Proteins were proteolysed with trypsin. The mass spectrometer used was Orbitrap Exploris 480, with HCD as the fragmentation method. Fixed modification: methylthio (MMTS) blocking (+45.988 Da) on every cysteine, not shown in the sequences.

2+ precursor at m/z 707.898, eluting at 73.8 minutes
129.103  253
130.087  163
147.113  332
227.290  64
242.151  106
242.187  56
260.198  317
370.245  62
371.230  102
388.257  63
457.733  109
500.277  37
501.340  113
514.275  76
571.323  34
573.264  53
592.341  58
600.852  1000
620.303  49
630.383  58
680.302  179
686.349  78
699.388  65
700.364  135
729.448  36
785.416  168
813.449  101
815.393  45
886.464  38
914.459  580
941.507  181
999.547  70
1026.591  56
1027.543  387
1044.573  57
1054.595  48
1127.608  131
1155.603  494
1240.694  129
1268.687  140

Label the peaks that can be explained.
y10^2+ (600.85), b8 (914.46), b10 (1155.60), b9 (1027.54), y1 (147.11), y2 (260.20), y1-H2O (129.10), b7 (785.42), y1-NH3 (130.09), b11 (1268.69), a10 (1127.61), a11 (1240.69), y4 (501.34), b8^2+ (457.73), int. LQ (242.15), y3-NH3 (371.23), b6 (686.35), b9^2+ (514.28), a9 (999.55), precursor-NH3^2+ (699.39), y3 (388.26), y3-H2O (370.25), y10-NH3^2+ (592.34), y5 (630.38), y2-H2O (242.19), b5 (573.26), a8 (886.46), y6 (729.45)

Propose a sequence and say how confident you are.
VDSRDIVELQLK
Conf.: near certain
Competing matches: -

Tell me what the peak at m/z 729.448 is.
Ion: y6. m/z: 729.448. Corresponds to the last 6 residues (VELQLK), charge 1+.

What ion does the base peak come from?
m/z 600.852, ion y10^2+, the last 10 residues (SRDIVELQLK), charge 2+.